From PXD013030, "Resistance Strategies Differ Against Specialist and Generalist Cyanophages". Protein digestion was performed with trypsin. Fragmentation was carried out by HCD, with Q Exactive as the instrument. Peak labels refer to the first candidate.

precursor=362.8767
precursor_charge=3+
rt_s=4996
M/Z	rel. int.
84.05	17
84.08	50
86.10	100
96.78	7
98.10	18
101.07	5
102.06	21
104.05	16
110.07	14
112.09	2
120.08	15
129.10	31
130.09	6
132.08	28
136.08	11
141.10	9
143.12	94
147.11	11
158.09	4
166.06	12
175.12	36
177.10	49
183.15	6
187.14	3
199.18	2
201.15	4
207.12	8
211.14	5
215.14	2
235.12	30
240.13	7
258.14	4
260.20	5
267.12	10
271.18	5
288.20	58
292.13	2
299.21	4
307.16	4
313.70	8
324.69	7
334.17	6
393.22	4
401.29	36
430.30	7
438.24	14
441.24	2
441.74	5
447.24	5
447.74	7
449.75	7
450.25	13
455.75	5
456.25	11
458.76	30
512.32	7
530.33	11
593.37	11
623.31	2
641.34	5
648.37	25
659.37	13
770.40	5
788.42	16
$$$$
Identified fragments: E-H2O immonium 84.05 | K-NH3 immonium 84.08 | L/I immonium 86.10 | E immonium 102.06 | R-NH3 immonium 112.09 | b2-H2O^2 141.10 | a1 143.12 | y1-NH3 158.09 | y1 175.12 | y3^2 201.15 | internal-KE-H2O 240.13 | internal-KE 258.14 | y2-NH3 271.18 | y2 288.20 | b2 299.21 | y3 401.29 | y7-H2O^2 449.75 | y7-NH3^2 450.25 | y7^2 458.76 | y4-H2O 512.32 | y4 530.33 | y5 659.37 | y6-H2O 770.40 | y6 788.42
Candidates, best first:
#1 [Carbamidomethyl]-IKEEELLR [90%]
Mods: carbamidomethylation on the N-terminus; Calculated mass: 1085.6081 Da; Share of listed intensity explained: 56%; Bonds covered: 7 of 7